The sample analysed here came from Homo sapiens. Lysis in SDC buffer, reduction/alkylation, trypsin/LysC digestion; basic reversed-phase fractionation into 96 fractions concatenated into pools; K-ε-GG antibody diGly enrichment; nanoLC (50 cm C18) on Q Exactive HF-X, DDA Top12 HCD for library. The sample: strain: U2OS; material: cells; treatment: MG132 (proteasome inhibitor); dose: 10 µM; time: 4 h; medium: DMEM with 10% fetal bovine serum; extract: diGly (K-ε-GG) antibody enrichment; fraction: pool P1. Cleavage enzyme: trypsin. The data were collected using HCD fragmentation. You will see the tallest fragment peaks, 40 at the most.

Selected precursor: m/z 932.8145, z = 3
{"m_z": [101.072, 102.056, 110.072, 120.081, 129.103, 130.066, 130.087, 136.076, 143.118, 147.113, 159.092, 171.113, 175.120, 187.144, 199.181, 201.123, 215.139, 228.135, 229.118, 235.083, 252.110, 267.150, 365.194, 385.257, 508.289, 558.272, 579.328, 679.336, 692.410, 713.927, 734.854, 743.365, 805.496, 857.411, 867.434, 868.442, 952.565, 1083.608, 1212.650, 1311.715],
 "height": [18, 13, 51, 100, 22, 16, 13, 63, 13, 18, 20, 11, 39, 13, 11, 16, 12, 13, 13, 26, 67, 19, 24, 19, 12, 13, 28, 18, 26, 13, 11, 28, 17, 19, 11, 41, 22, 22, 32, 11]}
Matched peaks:
mz,ion
175.120,y(1)+ +R
508.289,y(4)+ +YAV
579.328,y(5)+ +A
692.410,y(6)+ +L
805.496,y(7)+ +L
952.565,y(8)+ +F
1083.608,y(9)+ +M
1212.650,y(10)+ +E
1311.715,y(11)+ +V
252.110,b(2)+ +NH
365.194,b(3)+ +L
558.272,b(11)++
679.336,b(13)++ +LE
743.365,b(14)++ +Q
235.083,b(2)-NH3+
734.854,b(14)-NH3++
143.118,int(GL-CO)
171.113,int(GL)
201.123,int(VE-CO)
228.135,int(LN)
229.118,int(VE)
101.072,imm. Q
102.056,imm. E
110.072,imm. H
120.081,imm. F
136.076,imm. Y
Peptide: NHLNQVGHTGGLEQVEMFLLAYAVR, 99%
Formula: C124H194N36O36S
Calculated mass: 2795.4177 Da
Precursor error: +1.4 ppm
Matched intensity: 74%
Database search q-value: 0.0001
Source protein: Ubiquitin thioesterase otulin (OTULIN, Q96BN8)
Position in protein: 275-299
Observed mass: 2795.422 Da